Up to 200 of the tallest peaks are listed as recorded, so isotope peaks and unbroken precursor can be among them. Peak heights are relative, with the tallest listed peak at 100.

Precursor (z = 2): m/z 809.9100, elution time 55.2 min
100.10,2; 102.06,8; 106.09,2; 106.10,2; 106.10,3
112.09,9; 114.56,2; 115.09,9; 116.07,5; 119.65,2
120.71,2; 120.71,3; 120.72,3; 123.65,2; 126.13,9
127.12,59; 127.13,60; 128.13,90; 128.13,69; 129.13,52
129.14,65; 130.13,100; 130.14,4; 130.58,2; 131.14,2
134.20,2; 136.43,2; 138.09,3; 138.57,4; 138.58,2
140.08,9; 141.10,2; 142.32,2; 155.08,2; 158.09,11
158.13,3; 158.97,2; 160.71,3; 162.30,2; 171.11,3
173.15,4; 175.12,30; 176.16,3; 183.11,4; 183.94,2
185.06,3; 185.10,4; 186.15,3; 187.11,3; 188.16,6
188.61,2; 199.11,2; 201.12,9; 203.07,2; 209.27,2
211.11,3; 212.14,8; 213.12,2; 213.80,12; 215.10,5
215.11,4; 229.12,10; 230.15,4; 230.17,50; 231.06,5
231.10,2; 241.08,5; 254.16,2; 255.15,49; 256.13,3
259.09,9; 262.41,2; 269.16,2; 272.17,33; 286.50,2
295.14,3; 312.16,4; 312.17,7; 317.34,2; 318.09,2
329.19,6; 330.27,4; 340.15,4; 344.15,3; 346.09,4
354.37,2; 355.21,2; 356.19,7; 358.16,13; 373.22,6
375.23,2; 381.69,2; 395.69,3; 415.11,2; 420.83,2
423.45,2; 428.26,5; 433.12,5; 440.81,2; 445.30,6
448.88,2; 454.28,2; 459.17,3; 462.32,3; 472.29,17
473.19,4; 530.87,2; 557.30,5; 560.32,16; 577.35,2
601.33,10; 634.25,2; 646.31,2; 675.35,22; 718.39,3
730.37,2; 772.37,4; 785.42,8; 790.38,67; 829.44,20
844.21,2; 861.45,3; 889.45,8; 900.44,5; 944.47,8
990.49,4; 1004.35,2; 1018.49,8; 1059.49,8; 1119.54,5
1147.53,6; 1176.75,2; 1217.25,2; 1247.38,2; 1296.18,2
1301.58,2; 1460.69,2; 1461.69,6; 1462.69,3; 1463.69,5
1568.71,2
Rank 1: [+229.1629]-KSDDDVEEVTPR - moderate / K[+229.1629]SDDDVEEVTPR - very weak
Too few site-determining ions to place the modification firmly.
Protein match: DNA topoisomerase 2 (Top2, P15348) | Residues: 1343-1354 | Species: Drosophila melanogaster
Assignments (best match): 102.06 (E immonium); 112.09 (R-17 immonium); 126.13 (tag reporter); 127.12 (tag reporter); 127.13 (tag reporter); 128.13 (tag reporter); 128.13 (tag reporter); 129.13 (tag reporter); 129.14 (tag reporter); 130.13 (tag reporter); 130.14 (tag reporter); 131.14 (tag reporter); 158.09 (y1-17); 171.11 (internal TP-28); 175.12 (y1); 183.11 (internal VT-18); 185.06 (internal SD-18); 187.11 (internal DV-28); 199.11 (internal TP); 201.12 (internal VT); 203.07 (internal SD); 211.11 (internal VE-18); 215.10 (internal DV); 229.12 (internal VE); 230.17 (cleaved tag); 231.06 (internal DD); 231.10 (internal EE-28); 241.08 (internal EE-18); 254.16 (y2-18); 255.15 (y2-17); 259.09 (internal EE); 272.17 (y2); 318.09 (internal SDD); 330.27 (a1); 340.15 (internal VEE-18); 344.15 (internal DVE); 346.09 (internal DDD); 355.21 (y3-18); 356.19 (y3-17); 358.16 (internal VEE); 373.22 (y3); 433.12 (internal SDDD); 445.30 (b2); 454.28 (y4-18); 459.17 (internal DDVE); 472.29 (y4); 473.19 (internal DVEE); 560.32 (b3); 601.33 (y5); 675.35 (b4); 730.37 (y6); 772.37 (b5-18); 790.38 (b5); 829.44 (y7); 861.45 (a6); 889.45 (b6); 944.47 (y8); 990.49 (a7); 1018.49 (b7); 1059.49 (y9); 1119.54 (a8); 1147.53 (b8)

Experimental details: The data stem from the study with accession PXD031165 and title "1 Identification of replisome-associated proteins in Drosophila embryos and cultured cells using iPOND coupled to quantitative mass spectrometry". The sample was prepared from Drosophila melanogaster. Sample conditions: material: whole embryos; time: 3-5 h after egg laying (post-MZT); extract: iPOND streptavidin pull-down of EdU-labelled nascent chromatin; multiplexed conditions: EdU pulse and thymidine chase replicates. Proteolysis was carried out with trypsin. Peptides were fragmented with HCD.